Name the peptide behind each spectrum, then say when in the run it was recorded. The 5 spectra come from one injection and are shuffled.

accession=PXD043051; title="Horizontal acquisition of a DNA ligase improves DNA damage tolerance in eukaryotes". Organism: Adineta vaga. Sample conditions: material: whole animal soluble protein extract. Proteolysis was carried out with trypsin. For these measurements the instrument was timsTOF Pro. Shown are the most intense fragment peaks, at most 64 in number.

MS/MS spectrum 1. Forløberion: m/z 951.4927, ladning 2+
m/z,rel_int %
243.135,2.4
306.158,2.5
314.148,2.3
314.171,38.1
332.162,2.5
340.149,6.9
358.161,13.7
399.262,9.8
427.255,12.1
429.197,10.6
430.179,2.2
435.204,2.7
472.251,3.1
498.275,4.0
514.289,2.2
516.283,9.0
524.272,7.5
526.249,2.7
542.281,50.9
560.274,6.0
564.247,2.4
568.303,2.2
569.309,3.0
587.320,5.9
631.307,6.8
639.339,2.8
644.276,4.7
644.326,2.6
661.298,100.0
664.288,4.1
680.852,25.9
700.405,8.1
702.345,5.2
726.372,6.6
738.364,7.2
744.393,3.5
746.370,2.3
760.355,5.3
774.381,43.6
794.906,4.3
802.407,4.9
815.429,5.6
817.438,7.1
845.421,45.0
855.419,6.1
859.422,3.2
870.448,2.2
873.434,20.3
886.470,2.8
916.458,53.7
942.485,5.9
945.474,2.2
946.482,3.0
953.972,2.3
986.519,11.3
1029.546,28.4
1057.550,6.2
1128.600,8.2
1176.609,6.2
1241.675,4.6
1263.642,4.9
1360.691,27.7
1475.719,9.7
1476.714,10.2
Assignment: ALEIDPSFLAALPEEMR - firm, 99%
Peak identities: int. LE at 243.135 | y2 at 306.158 | int. PSF-H2O at 314.148 | b3 at 314.171 | int. PSF at 332.162 | int. EID-H2O at 340.149 | int. EID at 358.161 | a4 at 399.262 | b4 at 427.255 | y3 at 435.204 | a5 at 514.289 | int. PSFLA at 516.283 | b5-H2O at 524.272 | b5 at 542.281 | y4 at 564.247 | int. PSFLAA at 587.320 | b6 at 639.339 | y5-NH3 at 644.276 | y5 at 661.298 | y12(2+) at 680.852 | b7 at 726.372 | y13(2+) at 738.364 | y6 at 774.381 | y14(2+) at 794.906 | y7 at 845.421 | b8-H2O at 855.419 | y15(2+) at 859.422 | b8 at 873.434 | y8 at 916.458 | precursor-H2O(2+) at 942.485 | b9 at 986.519 | y9 at 1029.546 | b10 at 1057.550 | b11 at 1128.600 | y10 at 1176.609 | b12 at 1241.675 | y11 at 1263.642 | y12 at 1360.691 | y13 at 1475.719 | y13 13C at 1476.714
RT: 94.6 min

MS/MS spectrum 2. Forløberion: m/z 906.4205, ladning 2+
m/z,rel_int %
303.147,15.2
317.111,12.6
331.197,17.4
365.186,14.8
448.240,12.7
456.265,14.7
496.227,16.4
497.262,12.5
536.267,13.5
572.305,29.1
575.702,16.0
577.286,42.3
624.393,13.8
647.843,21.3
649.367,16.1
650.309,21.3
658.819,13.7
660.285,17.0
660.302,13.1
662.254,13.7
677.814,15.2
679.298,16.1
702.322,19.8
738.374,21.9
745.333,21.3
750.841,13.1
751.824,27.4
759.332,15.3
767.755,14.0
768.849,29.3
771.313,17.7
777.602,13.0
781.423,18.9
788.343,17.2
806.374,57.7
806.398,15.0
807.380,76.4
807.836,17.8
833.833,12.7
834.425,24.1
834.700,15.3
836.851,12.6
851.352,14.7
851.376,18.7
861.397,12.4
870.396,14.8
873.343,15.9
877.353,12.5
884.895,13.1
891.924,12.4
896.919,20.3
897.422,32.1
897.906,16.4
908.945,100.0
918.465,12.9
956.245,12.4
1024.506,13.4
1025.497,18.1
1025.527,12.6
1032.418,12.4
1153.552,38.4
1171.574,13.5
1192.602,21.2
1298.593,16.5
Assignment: AEVRPVENEQ[Deamidated]YMSMK - good, 85%; or AEVRPVEN[Deamidated]EQYMSMK - speculative, 15%
Peak identities for the leading candidate: y3 at 365.186 | b8(2+) at 448.240 | b4 at 456.265 | y4 at 496.227 | b10(2+) at 577.286 | b11(2+) at 658.819 | b13-NH3(2+) at 759.332 | y6-NH3 at 771.313 | b7 at 781.423 | y6 at 788.343 | y13(2+) at 806.374 | precursor-H2O(2+) at 897.422 | precursor-NH3(2+) at 897.906 | b9 at 1024.506 | b10 at 1153.552 | b11-H2O at 1298.593
RT: 34.6 min

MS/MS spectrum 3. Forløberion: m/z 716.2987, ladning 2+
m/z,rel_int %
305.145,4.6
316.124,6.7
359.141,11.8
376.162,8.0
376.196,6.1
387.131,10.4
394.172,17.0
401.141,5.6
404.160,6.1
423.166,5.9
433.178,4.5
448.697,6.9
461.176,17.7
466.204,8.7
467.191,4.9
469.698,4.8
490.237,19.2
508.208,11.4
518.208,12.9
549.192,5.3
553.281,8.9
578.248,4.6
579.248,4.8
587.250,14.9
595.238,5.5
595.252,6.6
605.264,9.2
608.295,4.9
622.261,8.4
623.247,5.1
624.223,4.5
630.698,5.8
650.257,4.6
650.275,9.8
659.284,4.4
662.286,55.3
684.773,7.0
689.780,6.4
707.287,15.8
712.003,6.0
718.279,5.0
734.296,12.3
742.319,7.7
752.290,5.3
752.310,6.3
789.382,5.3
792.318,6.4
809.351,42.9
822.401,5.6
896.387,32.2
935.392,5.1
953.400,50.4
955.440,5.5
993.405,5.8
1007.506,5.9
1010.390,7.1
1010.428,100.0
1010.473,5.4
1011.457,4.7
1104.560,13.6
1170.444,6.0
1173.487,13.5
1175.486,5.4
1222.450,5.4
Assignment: GGGSYGGSFGN[Deamidated]NNSR - good, 95%
Peak identities: int. NNS at 316.124 | y3 at 376.196 | int. GN[Deamidated]NN at 401.141 | b5-H2O at 404.160 | y8(2+) at 448.697 | b6-H2O at 461.176 | y4 at 490.237 | y11-H2O(2+) at 578.248 | y11(2+) at 587.250 | y5 at 605.264 | b8 at 623.247 | y13-H2O(2+) at 650.275 | y6 at 662.286 | precursor-H2O(2+) at 707.287 | y7 at 809.351 | y8 at 896.387 | y9-H2O at 935.392 | y9 at 953.400 | y10-NH3 at 993.405 | y10 at 1010.428 | b13 at 1170.444 | y11 at 1173.487
RT: 16.1 min

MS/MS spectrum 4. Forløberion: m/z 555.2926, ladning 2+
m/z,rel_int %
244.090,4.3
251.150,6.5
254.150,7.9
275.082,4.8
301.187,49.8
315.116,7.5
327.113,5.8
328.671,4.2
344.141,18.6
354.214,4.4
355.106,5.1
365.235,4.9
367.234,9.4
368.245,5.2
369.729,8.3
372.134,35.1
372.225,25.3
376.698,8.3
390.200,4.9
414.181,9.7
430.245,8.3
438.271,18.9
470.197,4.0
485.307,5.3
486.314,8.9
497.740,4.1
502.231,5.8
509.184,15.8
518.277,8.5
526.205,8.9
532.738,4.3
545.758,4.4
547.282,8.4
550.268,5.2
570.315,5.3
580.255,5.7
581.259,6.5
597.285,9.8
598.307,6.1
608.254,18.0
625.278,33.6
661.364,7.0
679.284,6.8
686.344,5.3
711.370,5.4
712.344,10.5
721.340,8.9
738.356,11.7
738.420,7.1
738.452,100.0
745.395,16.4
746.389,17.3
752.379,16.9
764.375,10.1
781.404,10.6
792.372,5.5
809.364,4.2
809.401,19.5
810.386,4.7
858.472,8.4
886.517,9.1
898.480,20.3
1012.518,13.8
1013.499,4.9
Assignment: PNC[Carbamidomethyl]PGVIAPGK - firm, 99%
Peak identities: int. PGV at 254.150 | int. NC[Carbamidomethyl] at 275.082 | y3 at 301.187 | a3 at 344.141 | y4-H2O at 354.214 | b3-NH3 at 355.106 | int. PGVI at 367.234 | y8(2+) at 369.729 | b3 at 372.134 | y4 at 372.225 | int. C[Carbamidomethyl]PGV at 414.181 | int. PGVIA at 438.271 | y5 at 485.307 | b5-NH3 at 509.184 | b5 at 526.205 | b6-NH3 at 608.254 | b6 at 625.278 | b7-NH3 at 721.340 | b7 at 738.356 | y8 at 738.452 | a8 at 781.404 | b8-NH3 at 792.372 | b8 at 809.401 | y9 at 898.480 | y10 at 1012.518
RT: 39.0 min

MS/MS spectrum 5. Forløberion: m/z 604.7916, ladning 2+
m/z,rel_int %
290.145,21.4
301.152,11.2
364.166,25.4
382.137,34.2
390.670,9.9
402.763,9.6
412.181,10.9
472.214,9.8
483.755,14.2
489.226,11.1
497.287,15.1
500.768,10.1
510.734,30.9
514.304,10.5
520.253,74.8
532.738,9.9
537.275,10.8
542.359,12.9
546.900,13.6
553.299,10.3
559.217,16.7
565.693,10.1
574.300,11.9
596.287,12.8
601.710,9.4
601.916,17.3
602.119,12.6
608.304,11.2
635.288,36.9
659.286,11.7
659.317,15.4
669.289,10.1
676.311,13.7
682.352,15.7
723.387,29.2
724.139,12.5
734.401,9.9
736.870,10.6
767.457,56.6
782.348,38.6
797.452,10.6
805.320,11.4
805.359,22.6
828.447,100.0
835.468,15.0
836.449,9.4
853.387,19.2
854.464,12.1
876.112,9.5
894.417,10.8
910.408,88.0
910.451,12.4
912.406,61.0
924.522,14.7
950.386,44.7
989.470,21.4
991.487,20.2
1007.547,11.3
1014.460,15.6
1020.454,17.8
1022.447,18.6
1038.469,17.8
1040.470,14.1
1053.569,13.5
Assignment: GIQGAFDGVGC[Carbamidomethyl]K - firm, 99%
Peak identities: y3 at 364.166 | y10-H2O(2+) at 510.734 | y5 at 520.253 | b6 at 574.300 | precursor-NH3(2+) at 596.287 | y6 at 635.288 | y7 at 782.348 | y8 at 853.387 | y9 at 910.408 | y10-H2O at 1020.454 | y10 at 1038.469
RT: 35.5 min